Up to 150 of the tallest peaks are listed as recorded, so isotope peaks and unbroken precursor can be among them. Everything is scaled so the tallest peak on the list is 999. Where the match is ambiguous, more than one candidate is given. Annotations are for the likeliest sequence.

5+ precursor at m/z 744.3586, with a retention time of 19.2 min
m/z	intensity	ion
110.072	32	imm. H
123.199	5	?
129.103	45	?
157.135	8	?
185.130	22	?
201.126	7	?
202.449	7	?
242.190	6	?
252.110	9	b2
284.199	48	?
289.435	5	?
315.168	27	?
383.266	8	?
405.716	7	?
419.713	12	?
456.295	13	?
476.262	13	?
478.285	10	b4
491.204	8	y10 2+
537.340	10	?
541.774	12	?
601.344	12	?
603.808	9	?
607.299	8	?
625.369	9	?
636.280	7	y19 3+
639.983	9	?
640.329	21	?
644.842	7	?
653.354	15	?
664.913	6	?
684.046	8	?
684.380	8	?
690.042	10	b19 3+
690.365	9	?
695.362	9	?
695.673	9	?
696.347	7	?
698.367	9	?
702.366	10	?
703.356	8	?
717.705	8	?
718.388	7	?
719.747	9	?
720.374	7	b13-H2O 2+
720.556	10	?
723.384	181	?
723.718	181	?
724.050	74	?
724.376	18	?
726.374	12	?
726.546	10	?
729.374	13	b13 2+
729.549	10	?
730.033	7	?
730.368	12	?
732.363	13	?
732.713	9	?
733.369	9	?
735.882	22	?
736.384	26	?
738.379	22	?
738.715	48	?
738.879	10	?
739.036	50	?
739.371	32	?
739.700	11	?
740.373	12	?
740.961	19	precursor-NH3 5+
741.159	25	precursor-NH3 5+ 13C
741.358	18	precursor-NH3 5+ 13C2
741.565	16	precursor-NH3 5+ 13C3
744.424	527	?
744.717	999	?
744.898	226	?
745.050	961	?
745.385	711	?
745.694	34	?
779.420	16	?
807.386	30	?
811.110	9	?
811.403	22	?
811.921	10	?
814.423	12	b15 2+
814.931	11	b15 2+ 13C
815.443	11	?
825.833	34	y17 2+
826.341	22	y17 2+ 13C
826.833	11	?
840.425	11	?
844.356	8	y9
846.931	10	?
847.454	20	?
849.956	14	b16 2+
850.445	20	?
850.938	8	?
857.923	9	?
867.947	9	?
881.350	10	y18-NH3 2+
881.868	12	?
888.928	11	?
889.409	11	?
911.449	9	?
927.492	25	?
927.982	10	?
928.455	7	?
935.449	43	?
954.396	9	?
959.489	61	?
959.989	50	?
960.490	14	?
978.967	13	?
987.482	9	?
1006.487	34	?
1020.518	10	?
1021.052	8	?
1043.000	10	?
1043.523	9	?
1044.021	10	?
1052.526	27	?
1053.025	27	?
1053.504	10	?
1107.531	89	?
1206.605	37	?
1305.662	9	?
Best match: HNLLPPRENMSPAVAALKQPEAGEADHGETEHGGTG
Confidence in the match: 90%
Modifications: none; Calculated monoisotopic mass: 3716.7601 Da; Mass error: -0.9 ppm; Share of listed intensity explained: 5%; Bonds covered: 9 of 35; Source protein: RNA polymerase sigma factor 54 interaction domain protein (DEACI_1113, A0A8S0X436); Location: 572-607; Order not shown by the fragments: H1-N2, P5-A13, V14-A15, K18-Q19, P20-D26, G28-G36

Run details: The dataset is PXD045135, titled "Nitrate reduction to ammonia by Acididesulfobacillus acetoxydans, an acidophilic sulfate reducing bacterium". Origin (species): Acididesulfobacillus acetoxydans. The sample: strain: DSM 29876; material: cells; medium: anoxic basal medium with glycerol and yeast extract; time: mid-exponential phase; treatment: sulfate as electron acceptor (20 mM sulfate). Digestion: trypsin. Mass spectrometer: Orbitrap Exploris 480. Fragmentation method: HCD.